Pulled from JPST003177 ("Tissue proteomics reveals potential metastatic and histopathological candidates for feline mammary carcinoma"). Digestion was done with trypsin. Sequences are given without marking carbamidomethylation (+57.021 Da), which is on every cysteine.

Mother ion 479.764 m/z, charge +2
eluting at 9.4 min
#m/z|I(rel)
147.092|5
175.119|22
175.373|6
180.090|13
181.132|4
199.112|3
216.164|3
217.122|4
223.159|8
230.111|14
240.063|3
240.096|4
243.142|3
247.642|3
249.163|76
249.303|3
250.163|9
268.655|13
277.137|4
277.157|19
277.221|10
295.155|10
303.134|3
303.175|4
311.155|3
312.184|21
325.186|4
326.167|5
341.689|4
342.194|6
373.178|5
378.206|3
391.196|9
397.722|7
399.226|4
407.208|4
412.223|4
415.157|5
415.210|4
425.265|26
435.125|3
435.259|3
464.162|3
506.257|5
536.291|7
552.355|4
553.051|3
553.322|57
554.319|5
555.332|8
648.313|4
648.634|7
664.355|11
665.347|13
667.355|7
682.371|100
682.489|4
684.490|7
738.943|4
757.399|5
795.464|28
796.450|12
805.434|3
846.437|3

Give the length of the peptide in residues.
Number of residues: 7.

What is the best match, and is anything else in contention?
#1 YLEQLHR 99%

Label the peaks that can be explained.
175.119 is y1, 312.184 is y2, 425.265 is y3, 553.322 is y4, 682.371 is y5, 341.689 is y5++, 795.464 is y6, 277.157 is b2, 295.155 is y2-NH3, 536.291 is y4-NH3, 268.655 is y4-NH3++, 664.355 is y5-H2O, 665.347 is y5-NH3, 249.163 is a2, 378.206 is a3

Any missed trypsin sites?
No.

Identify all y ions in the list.
y1, y2, y3, y4, y5 and y6.